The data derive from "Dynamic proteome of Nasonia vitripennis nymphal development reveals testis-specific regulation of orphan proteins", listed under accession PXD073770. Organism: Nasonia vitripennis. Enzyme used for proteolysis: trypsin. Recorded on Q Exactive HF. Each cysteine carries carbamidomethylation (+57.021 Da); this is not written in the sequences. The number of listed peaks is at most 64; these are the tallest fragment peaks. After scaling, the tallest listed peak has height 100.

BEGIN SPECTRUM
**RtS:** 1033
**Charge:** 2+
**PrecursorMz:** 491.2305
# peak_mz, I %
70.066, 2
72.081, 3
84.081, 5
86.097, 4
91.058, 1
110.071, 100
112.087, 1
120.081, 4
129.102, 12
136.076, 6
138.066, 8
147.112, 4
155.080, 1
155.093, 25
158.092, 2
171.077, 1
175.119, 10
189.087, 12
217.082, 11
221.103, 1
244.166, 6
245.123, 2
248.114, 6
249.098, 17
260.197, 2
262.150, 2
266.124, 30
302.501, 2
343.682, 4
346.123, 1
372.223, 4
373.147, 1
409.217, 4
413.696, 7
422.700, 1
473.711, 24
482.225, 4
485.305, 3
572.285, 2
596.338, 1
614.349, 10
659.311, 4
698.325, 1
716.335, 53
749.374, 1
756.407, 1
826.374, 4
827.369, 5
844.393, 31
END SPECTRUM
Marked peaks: 175.119 (y1 +R), 262.150 (y2 +S), 409.217 (y3 +F), 572.285 (y4 +Y), 659.311 (y5 +S), 716.335 (y6 +G), 844.393 (y7 +Q), 422.700 (y7^2), 266.124 (b2 +HQ), 158.092 (y1-17), 245.123 (y2-17), 698.325 (y6-18), 826.374 (y7-18), 827.369 (y7-17), 413.696 (y7-18^2), 248.114 (b2-18), 249.098 (b2-17), 482.225 (precursor-18^2), 110.071 (H immonium), 112.087 (R-17 immonium), 120.081 (F immonium), 136.076 (Y immonium)
Possible identities: {"HQGSYFSR": "99%"}
Monoisotopic mass: 980.4464 Da
From protein: Eukaryotic translation initiation factor 3 subunit C (A0A7M7QF20)
Position in protein: 842-849
Species: Nasonia vitripennis
Order not shown by the fragments: none